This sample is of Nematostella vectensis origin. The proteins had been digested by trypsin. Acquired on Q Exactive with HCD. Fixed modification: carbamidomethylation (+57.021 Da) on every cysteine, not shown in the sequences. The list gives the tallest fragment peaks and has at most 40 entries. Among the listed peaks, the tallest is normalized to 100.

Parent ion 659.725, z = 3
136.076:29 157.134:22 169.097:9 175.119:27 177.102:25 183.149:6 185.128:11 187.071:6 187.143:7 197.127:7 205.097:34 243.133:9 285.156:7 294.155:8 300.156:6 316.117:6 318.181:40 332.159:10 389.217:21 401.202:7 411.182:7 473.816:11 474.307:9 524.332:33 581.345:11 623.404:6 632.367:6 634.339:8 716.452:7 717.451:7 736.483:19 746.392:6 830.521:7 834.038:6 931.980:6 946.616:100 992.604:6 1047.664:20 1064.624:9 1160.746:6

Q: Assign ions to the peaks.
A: 946.62 = y8, 318.18 = b3, 205.10 = b2, 524.33 = y4, 175.12 = y1, 177.10 = a2, 157.13 = internal LA-CO, 389.22 = b4, 1047.66 = y9, 736.48 = y6, 473.82 = y8^2, 185.13 = internal LA, 243.13 = internal LE, 401.20 = internal GELT, 623.40 = y5, 300.16 = internal LEG, 1160.75 = y10, 187.07 = internal EG

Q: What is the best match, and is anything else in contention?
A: GFLALEGELTPILVHLVR
Probability: 0.99